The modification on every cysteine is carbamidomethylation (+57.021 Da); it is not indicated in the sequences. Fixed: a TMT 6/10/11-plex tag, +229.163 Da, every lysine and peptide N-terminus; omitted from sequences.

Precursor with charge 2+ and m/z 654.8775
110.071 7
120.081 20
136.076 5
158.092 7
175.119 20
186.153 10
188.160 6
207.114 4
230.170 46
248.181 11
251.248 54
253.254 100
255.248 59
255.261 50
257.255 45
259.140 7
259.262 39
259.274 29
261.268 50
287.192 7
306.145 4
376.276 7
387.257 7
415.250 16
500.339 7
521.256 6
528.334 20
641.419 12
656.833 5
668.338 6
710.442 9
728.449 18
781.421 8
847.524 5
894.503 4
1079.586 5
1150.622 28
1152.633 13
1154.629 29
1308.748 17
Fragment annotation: y1 175.119; y6 668.338; y7 781.421; y8 894.503; b1 287.192; b2 415.250; b3 528.334; b4 641.419; b5 728.449; y1-17 158.092; y2-17 259.140; b5-18 710.442; a2 387.257; a3 500.339; parent 1308.748; internal SFA 306.145; immonium F 120.081; cleaved tag 230.170
Likeliest peptide: GQILSFASTR - near certain
Theoretical neutral mass: 1307.7400 Da; Bond coverage: 6 of 9; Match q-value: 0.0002; Organism: Mytilus galloprovincialis; Observed mass: 1307.740 Da; Stretches of unproven order: F6-T9

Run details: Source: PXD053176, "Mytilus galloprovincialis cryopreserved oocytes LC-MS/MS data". Sample source (organism): Mytilus galloprovincialis. Conditions of this sample: material: oocytes; multiplexed conditions: seawater control, DMSO 1.5 M, ethylene glycol 1.5 M, each cryoprotectant with flash freezing or monitored slow freezing; fraction: 7. The enzyme used for digestion was trypsin. Analysis was carried out on LTQ Orbitrap Elite.